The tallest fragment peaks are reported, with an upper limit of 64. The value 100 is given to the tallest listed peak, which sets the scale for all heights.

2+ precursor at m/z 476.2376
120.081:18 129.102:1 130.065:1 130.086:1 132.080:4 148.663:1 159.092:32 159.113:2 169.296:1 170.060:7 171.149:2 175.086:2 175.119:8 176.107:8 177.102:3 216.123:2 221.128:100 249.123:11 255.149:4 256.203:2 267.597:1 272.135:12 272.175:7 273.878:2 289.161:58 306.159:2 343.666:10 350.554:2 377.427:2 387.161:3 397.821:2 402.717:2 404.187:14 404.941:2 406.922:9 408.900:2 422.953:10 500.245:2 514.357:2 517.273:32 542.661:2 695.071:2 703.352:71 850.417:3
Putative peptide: TFWIDNR - 0.99
Molecular formula: C44H62N12O12
Monoisotopic mass: 950.4610 Da
Precursor mass error: -0.4 ppm
Matched intensity: 81%
Backbone bonds with an ion: 6 of 6
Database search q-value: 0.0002
Order not shown by the fragments: none
Explained peaks: imm F 120.081, imm W 159.092, y1 175.119, a2 221.128, b2 249.123, y2-NH3 272.135, y2 289.161, y5-NH3^2 343.666, y3-NH3 387.161, y3 404.187, y4-NH3 500.245, y4 517.273, y5 703.352, y6 850.417

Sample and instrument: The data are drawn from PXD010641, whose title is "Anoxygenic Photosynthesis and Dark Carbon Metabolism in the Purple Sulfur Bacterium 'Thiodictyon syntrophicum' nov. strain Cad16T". The material is from Candidatus Thiodictyon syntrophicum str. Cad16. Conditions of this sample: strain: Cad16T; genome: GCA_002813775.1; material: cells from in situ dialysis bag culture; medium: autotrophic Pfennig's medium II; setting: Lake Cadagno chemocline, in situ. The digest was prepared with trypsin. The spectra come from Q Exactive, and fragmentation was by HCD.